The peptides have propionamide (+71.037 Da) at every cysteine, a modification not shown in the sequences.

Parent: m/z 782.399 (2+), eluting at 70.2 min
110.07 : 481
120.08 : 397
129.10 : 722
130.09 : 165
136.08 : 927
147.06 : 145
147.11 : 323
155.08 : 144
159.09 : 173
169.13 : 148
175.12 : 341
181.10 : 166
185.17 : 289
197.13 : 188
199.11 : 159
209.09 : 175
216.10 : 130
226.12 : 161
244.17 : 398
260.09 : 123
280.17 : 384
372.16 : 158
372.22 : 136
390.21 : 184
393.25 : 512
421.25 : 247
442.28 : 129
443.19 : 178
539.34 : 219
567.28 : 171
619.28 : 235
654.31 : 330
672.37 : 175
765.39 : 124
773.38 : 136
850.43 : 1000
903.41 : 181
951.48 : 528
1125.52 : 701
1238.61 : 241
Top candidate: EPVICTPVSSGFEK - high, 90%
Modified residues: only the fixed ones
Elemental formula: C69H110N16O23S
Calculated monoisotopic mass: 1562.7650 Da
Intensity explained: 45%
Cleavages seen: 7 of 13
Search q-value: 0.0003
Order not shown by the fragments: E1-V3, P7-V8, S10-E13
Ion assignments: 850.43 y8; 129.10 y1-H2O; 1125.52 y10; 951.48 y9; 120.08 imm F; 654.31 y6; 147.11 y1; 421.25 b4-H2O; 1238.61 y11; 209.09 b2-H2O; 567.28 y5; 130.09 y1-NH3; 199.11 a2; 773.38 precursor-H2O²⁺

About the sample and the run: Organism(s): Homo sapiens. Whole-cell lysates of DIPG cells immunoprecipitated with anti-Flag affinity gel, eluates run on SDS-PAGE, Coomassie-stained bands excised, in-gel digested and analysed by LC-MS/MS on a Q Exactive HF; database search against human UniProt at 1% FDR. Sample details: material: anti-Flag immunoprecipitate from whole-cell lysate; extract: Flag affinity pull-down, SDS-PAGE gel bands. The proteins had been digested by trypsin. Instrument: Q Exactive HF (fragmentation by HCD).